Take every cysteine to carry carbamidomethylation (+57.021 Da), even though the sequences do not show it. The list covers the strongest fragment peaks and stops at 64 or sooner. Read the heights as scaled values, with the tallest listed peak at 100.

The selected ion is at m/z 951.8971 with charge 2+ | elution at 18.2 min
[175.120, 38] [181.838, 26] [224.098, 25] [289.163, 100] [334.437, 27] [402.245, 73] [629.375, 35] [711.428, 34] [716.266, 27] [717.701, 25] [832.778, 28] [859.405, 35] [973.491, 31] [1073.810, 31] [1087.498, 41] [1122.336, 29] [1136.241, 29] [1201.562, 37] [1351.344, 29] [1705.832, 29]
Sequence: DDNENNNNNDDNIINR
Probability: 0.90
Could also be: none found
Calculated mass: 1901.7736 Da
Precursor mass error: +3.2 ppm
Bonds covered: 6 of 15
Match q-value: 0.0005
Residues the ladder does not order: D1-N6, N8-D11, N12-I13
Annotation: 175.120: y1 | 289.163: y2 | 402.245: y3 | 629.375: y5 | 1087.498: y9 | 1201.562: y10

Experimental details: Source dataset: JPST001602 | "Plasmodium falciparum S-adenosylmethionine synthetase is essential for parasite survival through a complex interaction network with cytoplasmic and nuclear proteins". Sample details: organism: Plasmodium falciparum; strain: NF54; extract: streptavidin pull-down of biotinylated proteins; method: nanoLC-MS/MS Orbitrap Exploris 480 DDA positive mode. Enzyme: trypsin. Tandem mass spectra were obtained by HCD.